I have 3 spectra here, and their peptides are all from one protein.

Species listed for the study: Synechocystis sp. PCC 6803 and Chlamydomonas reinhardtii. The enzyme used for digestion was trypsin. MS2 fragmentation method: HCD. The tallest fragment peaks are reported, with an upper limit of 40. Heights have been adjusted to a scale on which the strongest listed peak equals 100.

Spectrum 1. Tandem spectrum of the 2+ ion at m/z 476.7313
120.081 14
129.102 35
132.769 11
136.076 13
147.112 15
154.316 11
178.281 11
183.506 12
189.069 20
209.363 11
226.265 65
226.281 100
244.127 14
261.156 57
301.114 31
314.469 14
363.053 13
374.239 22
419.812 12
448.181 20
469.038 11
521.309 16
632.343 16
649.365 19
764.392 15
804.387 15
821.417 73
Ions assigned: 147.112 = y1 +K; 261.156 = y2 +N; 374.239 = y3 +I; 521.309 = y4 +F; 649.365 = y5 +Q; 764.392 = y6 +D; 821.417 = y7 +G; 189.069 = b2 +MG; 129.102 = y1-H2O; 244.127 = y2-NH3; 632.343 = y5-NH3; 804.387 = y7-NH3; 301.114 = GDQ internal; 448.181 = GDQF internal; 120.081 = immonium F
Peptide: MGDQFINK (confidence 99%)

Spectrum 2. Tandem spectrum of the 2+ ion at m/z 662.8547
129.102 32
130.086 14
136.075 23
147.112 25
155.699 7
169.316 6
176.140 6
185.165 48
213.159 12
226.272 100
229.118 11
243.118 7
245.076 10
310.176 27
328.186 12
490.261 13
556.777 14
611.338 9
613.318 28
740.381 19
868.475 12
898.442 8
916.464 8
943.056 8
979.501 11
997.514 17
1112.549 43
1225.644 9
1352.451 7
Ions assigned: 147.112 = y1 +K; 310.176 = y2 +Y; 611.338 = y5 +TTV; 740.381 = y6 +E; 868.475 = y7 +K; 997.514 = y8 +E; 1112.549 = y9 +D; 556.777 = y9^2+; 613.318 = y10^2+ +L; 213.159 = b2 +VL; 328.186 = b3 +D; 916.464 = b8; 129.102 = y1-H2O; 130.086 = y1-NH3; 979.501 = y8-H2O; 490.261 = y8-H2O^2+; 898.442 = b8-H2O; 185.165 = a2; 229.118 = LD internal; 245.076 = DE internal; 136.075 = immonium Y
Peptide: VLDEKETTVYK (confidence 99%)

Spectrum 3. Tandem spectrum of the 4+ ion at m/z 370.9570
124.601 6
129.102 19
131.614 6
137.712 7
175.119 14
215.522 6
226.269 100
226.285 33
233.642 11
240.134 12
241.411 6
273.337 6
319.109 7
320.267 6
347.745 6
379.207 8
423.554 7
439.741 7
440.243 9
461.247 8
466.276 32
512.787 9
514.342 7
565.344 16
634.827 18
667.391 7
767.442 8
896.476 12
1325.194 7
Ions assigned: 175.119 = y1 +R; 466.276 = y3 +YK; 233.642 = y3^2+; 565.344 = y4 +V; 767.442 = y6 +TT; 896.476 = y7 +E; 512.787 = y8^2+ +K; 634.827 = y10^2+ +DE; 423.554 = y10^3+; 461.247 = y11^3+ +L; 439.741 = y7-H2O^2+
Peptide: VLDEKETTVYKR (confidence 99%)

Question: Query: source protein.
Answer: Peptidase M24 domain-containing protein (CHLRE_13g604650v5, A8JAW4, Chlamydomonas reinhardtii).

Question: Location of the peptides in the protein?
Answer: MGDQFINK (53-60), VLDEKETTVYK (234-244), VLDEKETTVYKR (234-245).

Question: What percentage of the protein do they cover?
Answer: The coverage comes to 20 of 387 residues, or 5%.